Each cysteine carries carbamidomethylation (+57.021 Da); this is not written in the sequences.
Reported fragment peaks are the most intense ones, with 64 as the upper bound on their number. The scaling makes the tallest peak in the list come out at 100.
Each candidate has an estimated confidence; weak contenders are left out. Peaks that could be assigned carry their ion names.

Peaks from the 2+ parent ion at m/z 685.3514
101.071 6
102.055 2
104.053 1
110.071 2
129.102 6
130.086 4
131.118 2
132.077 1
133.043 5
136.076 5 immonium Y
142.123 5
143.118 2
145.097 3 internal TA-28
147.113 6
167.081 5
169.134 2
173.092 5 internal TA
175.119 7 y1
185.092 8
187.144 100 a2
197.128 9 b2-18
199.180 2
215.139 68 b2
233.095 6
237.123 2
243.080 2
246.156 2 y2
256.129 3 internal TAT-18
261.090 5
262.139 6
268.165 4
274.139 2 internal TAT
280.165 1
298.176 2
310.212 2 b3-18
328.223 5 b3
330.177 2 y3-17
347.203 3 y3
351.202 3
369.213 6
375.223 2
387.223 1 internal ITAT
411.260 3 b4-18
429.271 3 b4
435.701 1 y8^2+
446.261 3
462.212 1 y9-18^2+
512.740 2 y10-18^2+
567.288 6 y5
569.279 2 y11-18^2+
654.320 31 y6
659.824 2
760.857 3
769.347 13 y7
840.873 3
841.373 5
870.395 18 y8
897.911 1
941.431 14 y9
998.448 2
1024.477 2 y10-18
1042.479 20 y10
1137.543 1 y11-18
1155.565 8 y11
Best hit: TIITATN[Deamidated]SGYTAR
Certainty: confident
PTMs: deamidation on N7
Matched intensity: 75%
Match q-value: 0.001
Precursor neutral mass: 1368.688 Da

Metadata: The protease here was trypsin. The peptide ions were fragmented by HCD; the mass spectrometer was Q Exactive.